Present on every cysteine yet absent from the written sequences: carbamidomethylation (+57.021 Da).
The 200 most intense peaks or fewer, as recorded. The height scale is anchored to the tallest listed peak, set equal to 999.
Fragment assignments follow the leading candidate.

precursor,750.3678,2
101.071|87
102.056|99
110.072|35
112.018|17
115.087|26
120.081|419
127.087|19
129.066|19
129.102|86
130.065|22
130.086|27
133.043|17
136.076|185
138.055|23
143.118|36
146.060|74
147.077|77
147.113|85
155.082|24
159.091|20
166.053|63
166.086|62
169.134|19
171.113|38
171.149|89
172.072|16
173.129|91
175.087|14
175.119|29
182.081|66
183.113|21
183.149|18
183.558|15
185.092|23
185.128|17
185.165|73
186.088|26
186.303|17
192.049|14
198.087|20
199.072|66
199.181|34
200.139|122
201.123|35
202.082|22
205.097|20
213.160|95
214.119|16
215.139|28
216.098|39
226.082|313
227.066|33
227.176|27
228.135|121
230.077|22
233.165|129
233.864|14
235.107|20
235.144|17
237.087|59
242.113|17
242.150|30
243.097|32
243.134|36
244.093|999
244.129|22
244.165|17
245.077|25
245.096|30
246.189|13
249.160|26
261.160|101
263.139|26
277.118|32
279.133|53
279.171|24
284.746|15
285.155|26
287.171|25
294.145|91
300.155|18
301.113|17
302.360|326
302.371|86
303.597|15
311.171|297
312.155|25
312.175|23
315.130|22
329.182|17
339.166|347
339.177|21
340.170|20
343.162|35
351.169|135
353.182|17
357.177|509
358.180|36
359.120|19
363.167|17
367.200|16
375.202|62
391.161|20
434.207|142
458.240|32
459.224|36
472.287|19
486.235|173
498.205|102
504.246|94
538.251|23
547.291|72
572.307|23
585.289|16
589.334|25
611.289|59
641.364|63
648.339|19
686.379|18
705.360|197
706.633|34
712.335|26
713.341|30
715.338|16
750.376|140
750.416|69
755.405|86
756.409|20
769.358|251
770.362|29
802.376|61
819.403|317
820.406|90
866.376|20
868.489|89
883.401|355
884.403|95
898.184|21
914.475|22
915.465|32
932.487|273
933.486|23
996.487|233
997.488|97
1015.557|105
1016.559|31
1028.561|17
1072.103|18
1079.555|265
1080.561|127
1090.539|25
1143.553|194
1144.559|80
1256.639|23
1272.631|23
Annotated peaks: y1 (147.11); y2 (294.15); y3 (351.17); y4 (498.21); y5 (611.29); y6 (712.34); y7 (769.36); y8 (883.40); y9 (996.49); y10 (1143.55); y11 (1256.64); b2 (244.09); b3 (357.18); b4 (504.25); y1-H2O (129.10); y1-NH3 (130.09); y2-NH3 (277.12); y3-CH4SO (287.17); y4-CH4SO (434.21); y5-CH4SO (547.29); y6-CH4SO (648.34); y7-CH4SO (705.36); y8-CH4SO (819.40); y8-NH3 (866.38); y9-CH4SO (932.49); y10-CH4SO (1079.56); b2-H2O (226.08); b2-NH3 (227.07); b3-H2O (339.17); b4-H2O (486.24); a1 (102.06); a2 (216.10); a3 (329.18); int. NG (172.07); int. NI-CO (200.14); int. TI (215.14); int. NI (228.14); int. IF-CO (233.17); int. IF (261.16); int. LNG (285.16); int. NIF (375.20); immonium F (120.08); b3-H2O isotope (340.17); b3 isotope (358.18); y7 isotope (770.36); y8-CH4SO isotope (820.41); y8 isotope (884.40); y9-CH4SO isotope (933.49); y9 isotope (997.49); y10-CH4SO isotope (1080.56); y10 isotope (1144.56)
Possible peptides:
  ENIFLNGTIM[+15.9949]GM[+15.9949]K (99%)
Mods: oxidation on M10 and oxidation on M12
Elemental formula: C64H106N16O21S2
Calculated monoisotopic mass: 1498.7160 Da
Explained intensity: 63%
Bond coverage: 11 of 12
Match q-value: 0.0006
Neutral mass: 1498.721 Da
Order not shown by the fragments: E1-N2

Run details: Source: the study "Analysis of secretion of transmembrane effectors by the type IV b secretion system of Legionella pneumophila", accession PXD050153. This sample is of Legionella pneumophila origin. The proteins underwent trypsin digestion. Fragmentation was carried out by HCD, with Q Exactive as the instrument.